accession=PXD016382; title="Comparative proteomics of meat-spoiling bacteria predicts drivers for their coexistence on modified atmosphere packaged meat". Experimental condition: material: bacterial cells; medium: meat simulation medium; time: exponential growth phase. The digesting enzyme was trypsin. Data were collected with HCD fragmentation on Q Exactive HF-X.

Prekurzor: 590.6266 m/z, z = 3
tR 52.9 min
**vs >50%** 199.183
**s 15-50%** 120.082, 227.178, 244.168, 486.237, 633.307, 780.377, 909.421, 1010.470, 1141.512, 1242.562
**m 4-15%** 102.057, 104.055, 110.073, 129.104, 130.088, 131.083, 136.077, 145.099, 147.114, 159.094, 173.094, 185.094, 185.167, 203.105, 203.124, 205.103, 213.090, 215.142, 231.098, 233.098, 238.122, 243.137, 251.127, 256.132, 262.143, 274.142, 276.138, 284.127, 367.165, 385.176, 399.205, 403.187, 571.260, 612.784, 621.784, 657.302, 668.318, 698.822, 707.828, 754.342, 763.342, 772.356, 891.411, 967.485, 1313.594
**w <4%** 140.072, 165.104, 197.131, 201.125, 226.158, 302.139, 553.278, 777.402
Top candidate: IIETATMTEFFSHDK
Estimated confidence: confident
Mods: none | Precursor mass error: +13.4 ppm | Explained intensity: 78% | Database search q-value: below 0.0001 | Precursor neutral mass: 1768.858 Da
Assigned peaks: 102.057 [E immonium], 104.055 [M immonium], 110.073 [H immonium], 120.082 [F immonium], 129.104 [y(1)-H2O+], 130.088 [y(1)-NH3+], 145.099 [int(TA-CO)], 147.114 [y(1)+], 173.094 [int(TA)], 199.183 [a(2)+], 203.105 [int(ET-CO)], 205.103 [int(TM-CO)], 213.090 [int(ET-H2O)], 215.142 [int(IE-CO)], 227.178 [b(2)+], 231.098 [int(ET)], 233.098 [int(TM)], 243.137 [int(IE)], 256.132 [int(TAT-H2O)], 262.143 [y(2)+], 274.142 [int(TAT)], 284.127 [int(ETA-H2O)], 302.139 [int(ETA)], 399.205 [y(3)+], 403.187 [int(ETAT)], 486.237 [y(4)+], 571.260 [y(9)++], 612.784 [y(10)-H2O++], 621.784 [y(10)++], 633.307 [y(5)+], 657.302 [y(11)++], 698.822 [y(12)-H2O++], 707.828 [y(12)++], 772.356 [y(13)++], 780.377 [y(6)+], 891.411 [y(7)-H2O+], 909.421 [y(7)+], 1010.470 [y(8)+], 1141.512 [y(9)+], 1242.562 [y(10)+], 1313.594 [y(11)+]